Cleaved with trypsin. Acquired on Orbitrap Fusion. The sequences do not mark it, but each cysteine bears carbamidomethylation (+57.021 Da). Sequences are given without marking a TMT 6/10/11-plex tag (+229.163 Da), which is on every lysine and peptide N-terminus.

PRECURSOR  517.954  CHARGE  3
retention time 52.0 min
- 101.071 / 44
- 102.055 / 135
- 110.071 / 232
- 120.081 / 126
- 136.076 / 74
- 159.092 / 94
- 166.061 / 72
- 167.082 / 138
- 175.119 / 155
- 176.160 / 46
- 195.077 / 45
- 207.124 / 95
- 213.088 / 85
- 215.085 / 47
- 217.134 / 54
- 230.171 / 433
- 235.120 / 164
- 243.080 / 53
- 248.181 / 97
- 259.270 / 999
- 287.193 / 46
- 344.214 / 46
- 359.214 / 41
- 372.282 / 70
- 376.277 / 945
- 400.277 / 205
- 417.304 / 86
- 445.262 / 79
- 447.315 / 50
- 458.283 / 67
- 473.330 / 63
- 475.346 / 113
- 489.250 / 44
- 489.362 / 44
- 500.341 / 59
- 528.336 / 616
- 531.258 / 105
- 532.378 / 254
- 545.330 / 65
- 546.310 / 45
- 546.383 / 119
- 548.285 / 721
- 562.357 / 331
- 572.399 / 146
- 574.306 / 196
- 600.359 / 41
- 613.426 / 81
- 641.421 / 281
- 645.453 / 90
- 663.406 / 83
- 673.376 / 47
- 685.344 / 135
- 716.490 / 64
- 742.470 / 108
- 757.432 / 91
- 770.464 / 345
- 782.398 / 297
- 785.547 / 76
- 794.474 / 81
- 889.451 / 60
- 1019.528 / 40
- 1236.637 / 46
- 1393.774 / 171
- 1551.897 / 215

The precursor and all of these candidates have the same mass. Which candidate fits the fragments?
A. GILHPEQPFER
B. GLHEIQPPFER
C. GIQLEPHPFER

The answer is C.

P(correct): 99%
Peak assignments: 175.119 (y1) | 548.285 (y4) | 685.344 (y5) | 782.398 (y6) | 287.193 (b1) | 400.277 (b2) | 528.336 (b3) | 641.421 (b4) | 770.464 (b5) | 531.258 (y4-NH3) | 372.282 (a2) | 500.341 (a3) | 613.426 (a4) | 742.470 (a5) | 101.071 (imm. Q) | 102.055 (imm. E) | 110.071 (imm. H) | 120.081 (imm. F) | 230.171 (whole tag)